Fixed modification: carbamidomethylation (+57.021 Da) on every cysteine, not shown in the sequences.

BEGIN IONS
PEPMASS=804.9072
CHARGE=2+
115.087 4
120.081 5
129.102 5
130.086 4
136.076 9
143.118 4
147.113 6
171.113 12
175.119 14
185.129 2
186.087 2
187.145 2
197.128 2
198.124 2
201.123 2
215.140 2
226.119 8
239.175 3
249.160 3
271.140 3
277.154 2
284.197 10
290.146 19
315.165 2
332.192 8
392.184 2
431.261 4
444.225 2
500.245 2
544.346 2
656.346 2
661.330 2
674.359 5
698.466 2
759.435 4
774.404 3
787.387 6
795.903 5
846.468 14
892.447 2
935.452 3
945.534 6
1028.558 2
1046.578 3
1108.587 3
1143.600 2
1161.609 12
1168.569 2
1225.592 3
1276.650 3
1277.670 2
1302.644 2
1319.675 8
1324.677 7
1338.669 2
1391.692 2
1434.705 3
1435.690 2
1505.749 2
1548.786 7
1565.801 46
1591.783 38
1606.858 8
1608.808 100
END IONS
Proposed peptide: (carb)-AGVLGHLEDLRDDR
Est. probability: 0.40
Runners-up: -
Ions assigned: 175.119 is y1 | 271.140 is b3 | 290.146 is y2 | 656.346 is y5-H2O | 661.330 is y11-NH3^2 | 674.359 is y5 | 795.903 is precursor-H2O^2 | 935.452 is b9 | 1168.569 is y9 | 1225.592 is y10 | 1302.644 is b12-NH3 | 1319.675 is b12 | 1338.669 is y11 | 1434.705 is b13 | 1608.808 is precursor

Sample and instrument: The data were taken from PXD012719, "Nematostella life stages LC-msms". organism=Nematostella vectensis. The enzyme used for digestion was trypsin. Instrument for these spectra: Q Exactive. These are deconvoluted peaks, so an ion of higher charge, the precursor included, can appear at its 1+ m/z.